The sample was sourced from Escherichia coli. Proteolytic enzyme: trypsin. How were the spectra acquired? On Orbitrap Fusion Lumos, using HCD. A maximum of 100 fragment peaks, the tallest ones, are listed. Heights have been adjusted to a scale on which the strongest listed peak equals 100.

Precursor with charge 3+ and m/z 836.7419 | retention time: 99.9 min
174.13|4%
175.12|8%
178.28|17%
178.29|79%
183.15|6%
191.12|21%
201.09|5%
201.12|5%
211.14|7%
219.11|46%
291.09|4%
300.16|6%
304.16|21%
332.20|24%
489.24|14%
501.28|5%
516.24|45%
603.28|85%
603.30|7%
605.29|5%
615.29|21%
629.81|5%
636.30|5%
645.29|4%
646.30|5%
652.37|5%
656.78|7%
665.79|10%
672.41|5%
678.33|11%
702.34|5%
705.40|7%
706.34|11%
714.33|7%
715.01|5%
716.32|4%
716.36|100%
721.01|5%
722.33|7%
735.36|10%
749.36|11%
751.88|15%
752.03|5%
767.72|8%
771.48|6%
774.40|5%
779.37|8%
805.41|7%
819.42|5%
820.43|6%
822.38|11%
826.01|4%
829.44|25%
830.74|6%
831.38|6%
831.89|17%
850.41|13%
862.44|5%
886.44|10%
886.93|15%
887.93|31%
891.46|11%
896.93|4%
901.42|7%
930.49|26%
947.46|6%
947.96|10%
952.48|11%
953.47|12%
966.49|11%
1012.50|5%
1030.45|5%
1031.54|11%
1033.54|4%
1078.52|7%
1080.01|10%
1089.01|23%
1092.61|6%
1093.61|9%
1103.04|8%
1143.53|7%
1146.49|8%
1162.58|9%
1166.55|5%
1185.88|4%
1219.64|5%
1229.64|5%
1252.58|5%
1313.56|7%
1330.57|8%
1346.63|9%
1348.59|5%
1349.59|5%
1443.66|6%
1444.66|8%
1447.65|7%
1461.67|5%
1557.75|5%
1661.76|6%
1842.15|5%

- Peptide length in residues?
  21 amino acid residues.

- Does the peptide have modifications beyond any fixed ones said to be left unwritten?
  The answer is no.

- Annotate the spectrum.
  175.12 = y1 +R, 304.16 = y2 +E, 516.24 = y4 +PD, 603.28 = y5 +S, 716.36 = y6 +L, 829.44 = y7 +L, 930.49 = y8 +T, 1031.54 = y9 +T, 1162.58 = y10 +M, 1089.01 = y18(2+), 219.11 = b2 +AF, 332.20 = b3 +L, 705.40 = b6 +PIY, 820.43 = b7 +D, 1346.63 = b11, 1080.01 = y18-H2O(2+), 1661.76 = b14-H2O, 191.12 = a2, 830.74 = parent-H2O(3+), 183.15 = internal LP-CO, 201.12 = internal LS, 211.14 = internal LP, 489.24 = internal PIYD, 636.30 = internal PIYDF

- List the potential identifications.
  * AFLPIYDFSYEMTTLLSPDER - 0.99

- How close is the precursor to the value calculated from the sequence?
  Theoretical m/z 836.7383; mass error +4.3 ppm.

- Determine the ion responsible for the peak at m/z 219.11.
  The peak at m/z 219.11 is b2: the first 2 residues (AF), charge 1+.

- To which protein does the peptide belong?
  Universal stress protein E (uspE, P0AAC2), residues 37 to 57.

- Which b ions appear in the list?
  b2, b3, b6, b7 and b11.